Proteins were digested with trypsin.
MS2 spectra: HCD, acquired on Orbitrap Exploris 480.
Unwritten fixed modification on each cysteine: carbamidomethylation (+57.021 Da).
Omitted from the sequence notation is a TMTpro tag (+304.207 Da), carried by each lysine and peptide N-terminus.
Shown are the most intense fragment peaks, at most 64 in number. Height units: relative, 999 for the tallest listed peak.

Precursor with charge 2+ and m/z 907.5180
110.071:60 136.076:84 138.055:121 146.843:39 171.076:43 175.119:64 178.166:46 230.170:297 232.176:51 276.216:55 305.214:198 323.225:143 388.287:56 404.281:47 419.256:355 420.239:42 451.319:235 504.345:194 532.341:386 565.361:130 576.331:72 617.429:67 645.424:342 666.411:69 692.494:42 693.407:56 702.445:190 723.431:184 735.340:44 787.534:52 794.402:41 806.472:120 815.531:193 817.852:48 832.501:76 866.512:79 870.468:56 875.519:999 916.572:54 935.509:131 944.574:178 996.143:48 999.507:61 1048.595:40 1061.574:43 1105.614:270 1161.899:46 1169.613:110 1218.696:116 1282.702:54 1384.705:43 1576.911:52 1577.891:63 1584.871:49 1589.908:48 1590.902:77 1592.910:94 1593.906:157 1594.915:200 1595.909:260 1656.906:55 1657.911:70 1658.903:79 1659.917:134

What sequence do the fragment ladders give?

Neutral precursor mass: 1813.021 Da, from m/z 907.5180 at charge 2+.

y fragments, read from the C-terminus, starting with one water and one proton (19.018):
y1 451.319: +432.301 = K(+304.21)
y2 565.361: +114.042 = N
y3 666.411: +101.050 = T
y4 723.431: +57.020 = G
y5 870.468: +147.037 = M(+15.99)
y6 999.507: +129.039 = a gap consistent with E
y8 1169.613: +170.106 = possibly A + V, or G + L/I (order not shown)
y9 1282.702: +113.089 = L/I
Going from the last y ion to the whole peptide (MH+): 531.33 = possibly A + R, or L/I + N, or Q + V, after taking off the terminal +304.21 (order not shown)

b ions: N-terminus first, starting mass one proton (1.007):
b1 419.256: +418.249 = N with the terminal +304.21
b2 532.341: +113.085 = L/I
b3 645.424: +113.083 = L/I
b4 702.445: +57.021 = G
b5 815.531: +113.086 = L/I
b6 944.574: +129.043 = a gap consistent with E

What the steps support is NLLGL<gap 129.043>M[+15.9949]GTNK; they leave the rest open. Leu and Ile weigh the same, so both are written L.

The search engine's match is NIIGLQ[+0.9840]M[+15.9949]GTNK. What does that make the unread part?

- Q[+0.9840]: calculated 129.043, observed 129.043
Its calculated mass is 1813.026 Da, and the precursor gives 1813.021.

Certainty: confident
Peaks accounted for: {"p-CH4SO²⁺": 875.519, "b2": 532.341, "b1": 419.256, "b3": 645.424, "y8-CH4SO": 1105.614, "y1": 451.319, "intact tag": 305.214, "a2": 504.345, "b5": 815.531, "b4": 702.445, "y4": 723.431, "b6": 944.574, "y6-CH4SO": 935.509, "y2": 565.361, "y5-CH4SO": 806.472, "y9-CH4SO": 1218.696, "y8": 1169.613, "y3": 666.411, "a3": 617.429, "y6": 999.507, "y5": 870.468, "a6": 916.572, "y9": 1282.702, "a5": 787.534, "y7-CH4SO": 1048.595}